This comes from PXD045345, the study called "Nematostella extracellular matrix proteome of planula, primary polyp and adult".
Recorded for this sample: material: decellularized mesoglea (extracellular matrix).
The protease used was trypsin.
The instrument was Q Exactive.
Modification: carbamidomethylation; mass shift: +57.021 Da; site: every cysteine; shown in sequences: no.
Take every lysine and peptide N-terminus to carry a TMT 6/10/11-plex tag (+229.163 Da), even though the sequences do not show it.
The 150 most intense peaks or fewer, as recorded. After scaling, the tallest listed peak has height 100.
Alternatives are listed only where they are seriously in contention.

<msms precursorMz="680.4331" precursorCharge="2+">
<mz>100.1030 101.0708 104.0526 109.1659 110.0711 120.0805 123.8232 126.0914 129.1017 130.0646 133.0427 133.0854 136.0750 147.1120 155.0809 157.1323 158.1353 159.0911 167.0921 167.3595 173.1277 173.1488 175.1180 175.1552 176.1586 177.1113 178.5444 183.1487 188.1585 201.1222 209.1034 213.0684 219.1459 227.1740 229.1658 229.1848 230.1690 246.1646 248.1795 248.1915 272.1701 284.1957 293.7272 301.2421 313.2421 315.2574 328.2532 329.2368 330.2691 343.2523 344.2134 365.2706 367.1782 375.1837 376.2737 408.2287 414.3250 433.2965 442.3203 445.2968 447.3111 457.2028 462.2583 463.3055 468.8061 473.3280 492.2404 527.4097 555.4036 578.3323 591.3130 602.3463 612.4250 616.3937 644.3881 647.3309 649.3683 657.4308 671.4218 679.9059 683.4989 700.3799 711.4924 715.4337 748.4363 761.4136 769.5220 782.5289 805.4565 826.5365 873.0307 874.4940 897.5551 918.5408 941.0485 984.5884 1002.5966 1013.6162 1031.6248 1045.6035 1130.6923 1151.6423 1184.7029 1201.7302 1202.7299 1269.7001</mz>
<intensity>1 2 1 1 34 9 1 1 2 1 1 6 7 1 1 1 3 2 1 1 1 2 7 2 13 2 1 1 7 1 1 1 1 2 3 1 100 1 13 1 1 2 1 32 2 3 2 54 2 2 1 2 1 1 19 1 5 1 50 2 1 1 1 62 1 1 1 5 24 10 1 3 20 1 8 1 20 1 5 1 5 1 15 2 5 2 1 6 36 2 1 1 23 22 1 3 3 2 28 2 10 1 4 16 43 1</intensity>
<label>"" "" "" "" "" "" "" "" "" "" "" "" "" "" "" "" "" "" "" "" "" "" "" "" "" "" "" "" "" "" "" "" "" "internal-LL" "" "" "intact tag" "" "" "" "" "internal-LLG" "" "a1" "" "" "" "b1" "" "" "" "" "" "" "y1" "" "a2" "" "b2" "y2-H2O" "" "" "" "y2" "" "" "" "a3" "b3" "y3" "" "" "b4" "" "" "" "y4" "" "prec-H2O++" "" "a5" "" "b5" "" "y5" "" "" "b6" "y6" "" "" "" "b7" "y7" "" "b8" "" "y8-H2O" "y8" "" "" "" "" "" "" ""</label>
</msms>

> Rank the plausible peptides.
VLLGVADSK
Confidence: 99%
Close rivals: none in contention